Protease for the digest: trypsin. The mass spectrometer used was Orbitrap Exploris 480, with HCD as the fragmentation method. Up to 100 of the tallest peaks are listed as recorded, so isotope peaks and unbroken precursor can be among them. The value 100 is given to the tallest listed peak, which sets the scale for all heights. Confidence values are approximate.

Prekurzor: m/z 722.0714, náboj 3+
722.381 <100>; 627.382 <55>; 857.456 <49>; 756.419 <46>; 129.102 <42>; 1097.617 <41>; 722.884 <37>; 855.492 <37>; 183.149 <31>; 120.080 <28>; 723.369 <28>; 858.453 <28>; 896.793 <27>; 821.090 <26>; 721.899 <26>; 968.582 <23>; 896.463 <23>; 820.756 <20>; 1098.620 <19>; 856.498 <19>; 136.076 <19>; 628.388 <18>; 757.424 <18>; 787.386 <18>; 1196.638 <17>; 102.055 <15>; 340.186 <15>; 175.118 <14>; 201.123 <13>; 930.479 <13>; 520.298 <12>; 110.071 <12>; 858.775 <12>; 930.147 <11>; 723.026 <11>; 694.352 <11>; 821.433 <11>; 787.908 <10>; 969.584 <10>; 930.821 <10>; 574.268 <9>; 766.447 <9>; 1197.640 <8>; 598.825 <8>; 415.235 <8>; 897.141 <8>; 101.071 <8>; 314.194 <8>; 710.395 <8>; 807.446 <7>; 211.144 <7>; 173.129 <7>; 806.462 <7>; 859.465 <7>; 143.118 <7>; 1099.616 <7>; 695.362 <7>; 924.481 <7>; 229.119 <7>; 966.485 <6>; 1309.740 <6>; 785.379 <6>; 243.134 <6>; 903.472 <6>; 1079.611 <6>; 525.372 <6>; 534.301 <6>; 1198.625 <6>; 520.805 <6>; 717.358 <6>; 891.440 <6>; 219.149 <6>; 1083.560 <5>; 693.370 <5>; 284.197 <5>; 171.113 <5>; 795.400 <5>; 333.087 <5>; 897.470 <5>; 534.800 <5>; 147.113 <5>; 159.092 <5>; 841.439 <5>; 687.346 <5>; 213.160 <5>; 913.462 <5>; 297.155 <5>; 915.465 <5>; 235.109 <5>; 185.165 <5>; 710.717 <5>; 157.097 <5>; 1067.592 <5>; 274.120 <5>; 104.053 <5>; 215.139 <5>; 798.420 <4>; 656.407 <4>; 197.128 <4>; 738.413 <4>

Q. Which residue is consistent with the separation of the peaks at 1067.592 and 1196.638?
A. For a gap of 129.046, the match is glutamate (E), with residue mass 129.043.

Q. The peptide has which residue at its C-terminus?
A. It is arginine (R).

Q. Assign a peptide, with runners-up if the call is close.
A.
- GLIKIN(+0.98)GC(+57.02)PIELVEPEILR (prob. 0.95)

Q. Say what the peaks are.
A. [(627.382, "y5"), (857.456, "b8"), (756.419, "y6"), (1097.617, "y9"), (855.492, "y7"), (858.453, "b8 iso1"), (968.582, "y8"), (1098.620, "y9 iso1"), (856.498, "y7 iso1"), (628.388, "y5 iso1"), (757.424, "y6 iso1"), (1196.638, "b11"), (102.055, "imm E"), (340.186, "internal PIE"), (175.118, "y1"), (969.584, "y8 iso1"), (1197.640, "b11 iso1"), (598.825, "b11^2+"), (314.194, "y5^2+"), (143.118, "a2"), (1099.616, "y9 iso2"), (1079.611, "y9-18"), (525.372, "b5"), (534.301, "b10^2+"), (284.197, "b3"), (171.113, "b2"), (333.087, "internal N(+0.98)GC(+57.02)"), (534.800, "b10^2+ iso1"), (1067.592, "b10"), (738.413, "y6-18")]

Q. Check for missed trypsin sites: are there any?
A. Uncut after K4; total 1.

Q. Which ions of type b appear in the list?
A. b2, b3, b5, b8, b10 and b11.

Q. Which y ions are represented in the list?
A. y1, y5, y6, y7, y8 and y9.